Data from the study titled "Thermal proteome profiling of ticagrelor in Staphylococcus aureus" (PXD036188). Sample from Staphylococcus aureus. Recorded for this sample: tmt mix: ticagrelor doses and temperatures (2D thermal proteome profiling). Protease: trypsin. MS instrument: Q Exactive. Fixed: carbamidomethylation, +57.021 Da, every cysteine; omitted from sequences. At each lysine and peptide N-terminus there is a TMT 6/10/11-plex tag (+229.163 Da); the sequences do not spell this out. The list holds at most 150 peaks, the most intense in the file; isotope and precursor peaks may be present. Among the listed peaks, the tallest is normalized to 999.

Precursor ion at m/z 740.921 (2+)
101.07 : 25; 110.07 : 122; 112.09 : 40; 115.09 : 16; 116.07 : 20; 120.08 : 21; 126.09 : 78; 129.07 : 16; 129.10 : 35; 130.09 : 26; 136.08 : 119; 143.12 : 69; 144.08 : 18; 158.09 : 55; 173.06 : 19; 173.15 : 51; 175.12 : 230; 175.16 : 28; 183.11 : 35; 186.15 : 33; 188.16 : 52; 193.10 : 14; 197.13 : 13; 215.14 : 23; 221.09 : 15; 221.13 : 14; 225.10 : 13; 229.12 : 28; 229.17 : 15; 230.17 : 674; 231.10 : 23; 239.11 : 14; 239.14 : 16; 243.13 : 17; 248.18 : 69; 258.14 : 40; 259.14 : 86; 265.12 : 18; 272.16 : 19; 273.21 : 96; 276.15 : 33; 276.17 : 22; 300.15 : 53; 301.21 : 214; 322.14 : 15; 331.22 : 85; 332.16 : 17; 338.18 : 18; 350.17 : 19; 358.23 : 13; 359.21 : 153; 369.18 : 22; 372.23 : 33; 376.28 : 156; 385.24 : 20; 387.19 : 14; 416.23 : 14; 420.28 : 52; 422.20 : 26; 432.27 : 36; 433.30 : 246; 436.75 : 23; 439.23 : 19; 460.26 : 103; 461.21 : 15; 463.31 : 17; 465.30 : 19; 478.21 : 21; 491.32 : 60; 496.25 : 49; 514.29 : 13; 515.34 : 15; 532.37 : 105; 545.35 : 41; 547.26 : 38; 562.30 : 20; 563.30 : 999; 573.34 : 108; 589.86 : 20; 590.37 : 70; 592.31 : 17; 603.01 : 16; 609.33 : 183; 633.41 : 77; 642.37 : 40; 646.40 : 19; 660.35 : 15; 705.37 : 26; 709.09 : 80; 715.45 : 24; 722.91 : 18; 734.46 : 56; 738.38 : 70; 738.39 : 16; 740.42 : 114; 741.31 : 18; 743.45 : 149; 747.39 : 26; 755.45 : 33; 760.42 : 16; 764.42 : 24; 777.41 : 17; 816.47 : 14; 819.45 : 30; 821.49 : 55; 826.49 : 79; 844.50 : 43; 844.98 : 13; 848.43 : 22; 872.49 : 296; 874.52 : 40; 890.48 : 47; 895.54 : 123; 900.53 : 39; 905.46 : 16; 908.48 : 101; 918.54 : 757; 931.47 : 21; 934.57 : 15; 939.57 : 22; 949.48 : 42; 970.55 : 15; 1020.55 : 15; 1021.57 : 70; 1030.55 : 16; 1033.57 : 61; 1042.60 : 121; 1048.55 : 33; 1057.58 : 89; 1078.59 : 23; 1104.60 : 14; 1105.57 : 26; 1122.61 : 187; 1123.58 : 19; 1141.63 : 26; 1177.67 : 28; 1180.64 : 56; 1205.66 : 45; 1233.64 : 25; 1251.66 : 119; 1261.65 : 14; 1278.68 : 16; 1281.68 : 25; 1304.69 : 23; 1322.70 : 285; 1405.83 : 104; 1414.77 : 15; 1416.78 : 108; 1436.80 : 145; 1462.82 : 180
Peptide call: AFDPSTTVGK
Confidence in the match: 99%
Mods: only the fixed ones | Monoisotopic mass: 1479.8339 Da | Bond coverage: 9 of 9 | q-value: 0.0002 | Protein match: Metal-staphylopine import system ATP-binding protein CntD (cntD, A0A0H3JXA3) | Protein's organism: Staphylococcus aureus | Observed mass: 1479.827 Da | Order taken from the database: none
Ions assigned: {"120.08": "imm(F)", "230.17": "tag ion", "258.14": "int TVG", "273.21": "a1", "301.21": "b1", "376.28": "y1", "387.19": "int PSTT", "420.28": "a2", "433.30": "y2", "515.34": "y3-17", "532.37": "y3", "563.30": "b3", "633.41": "y4", "660.35": "b4", "734.46": "y5", "747.39": "b5", "821.49": "y6", "848.43": "b6", "900.53": "y7-18", "918.54": "y7", "931.47": "b7-18", "949.48": "b7", "1020.55": "a8", "1030.55": "b8-18", "1033.57": "y8", "1048.55": "b8", "1105.57": "b9", "1180.64": "y9"}